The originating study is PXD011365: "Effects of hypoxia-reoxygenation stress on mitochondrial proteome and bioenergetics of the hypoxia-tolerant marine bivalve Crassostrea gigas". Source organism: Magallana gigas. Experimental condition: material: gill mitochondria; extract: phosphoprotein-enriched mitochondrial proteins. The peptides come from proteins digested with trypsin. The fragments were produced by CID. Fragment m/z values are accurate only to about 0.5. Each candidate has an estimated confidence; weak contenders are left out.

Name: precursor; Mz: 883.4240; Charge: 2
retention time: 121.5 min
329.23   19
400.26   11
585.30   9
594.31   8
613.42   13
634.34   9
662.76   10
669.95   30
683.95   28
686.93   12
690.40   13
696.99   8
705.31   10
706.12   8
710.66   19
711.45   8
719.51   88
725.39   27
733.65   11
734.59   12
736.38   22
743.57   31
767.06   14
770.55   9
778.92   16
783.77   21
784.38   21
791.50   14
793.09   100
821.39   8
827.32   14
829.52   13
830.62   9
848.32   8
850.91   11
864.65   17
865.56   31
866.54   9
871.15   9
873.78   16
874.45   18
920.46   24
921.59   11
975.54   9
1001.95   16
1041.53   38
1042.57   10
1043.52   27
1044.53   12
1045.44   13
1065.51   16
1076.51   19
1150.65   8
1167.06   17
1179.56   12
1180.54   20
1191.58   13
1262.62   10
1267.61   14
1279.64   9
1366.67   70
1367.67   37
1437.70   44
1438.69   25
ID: LFNEADGVETWIDEK
Est. probability: 0.90
Calculated monoisotopic mass: 1764.8206 Da
Mass error: +7.2 ppm
Matched intensity: 11%
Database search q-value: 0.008
Measured neutral mass: 1764.833 Da
Residues the ladder does not order: L1-A5, D6-V8, T10-K15
Explained peaks:
  690.40 y5 or b6
  791.50 y6
  874.45 parent-H2O++
  920.46 y7
  921.59 y7 isotope
  975.54 b9
  1076.51 y9 or b10
  1191.58 y10
  1262.62 y11 or b11